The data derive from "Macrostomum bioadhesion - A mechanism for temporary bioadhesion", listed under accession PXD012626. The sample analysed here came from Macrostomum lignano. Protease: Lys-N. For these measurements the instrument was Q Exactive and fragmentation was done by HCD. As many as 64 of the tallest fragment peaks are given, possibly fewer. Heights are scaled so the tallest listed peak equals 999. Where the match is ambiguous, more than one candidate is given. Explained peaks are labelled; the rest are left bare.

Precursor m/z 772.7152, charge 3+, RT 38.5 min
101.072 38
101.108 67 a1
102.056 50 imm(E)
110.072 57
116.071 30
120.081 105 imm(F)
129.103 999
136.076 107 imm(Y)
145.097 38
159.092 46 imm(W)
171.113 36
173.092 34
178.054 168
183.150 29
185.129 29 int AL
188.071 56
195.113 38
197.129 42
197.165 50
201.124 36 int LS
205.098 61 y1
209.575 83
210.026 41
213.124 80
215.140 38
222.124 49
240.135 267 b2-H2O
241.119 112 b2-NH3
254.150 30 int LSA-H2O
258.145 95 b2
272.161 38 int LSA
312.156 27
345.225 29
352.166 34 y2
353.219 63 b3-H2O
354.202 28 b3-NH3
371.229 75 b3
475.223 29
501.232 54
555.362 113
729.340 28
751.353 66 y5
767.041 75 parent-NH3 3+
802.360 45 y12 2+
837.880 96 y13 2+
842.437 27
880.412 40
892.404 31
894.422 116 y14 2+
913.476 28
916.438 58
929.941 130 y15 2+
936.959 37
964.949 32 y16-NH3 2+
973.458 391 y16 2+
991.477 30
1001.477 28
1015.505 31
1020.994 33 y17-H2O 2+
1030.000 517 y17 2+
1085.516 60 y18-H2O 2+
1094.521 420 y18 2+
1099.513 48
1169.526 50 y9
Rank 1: KELSALAYRDTTSENREFW - 99%
Modifications: none
Theoretical neutral mass: 2315.1182 Da
Mass error: +2.4 ppm
Intensity explained: 56%
Bonds covered: 11 of 18
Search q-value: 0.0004
Measured neutral mass: 2315.124 Da
Stretches of unproven order: Y8-D10, T11-E14, N15-E17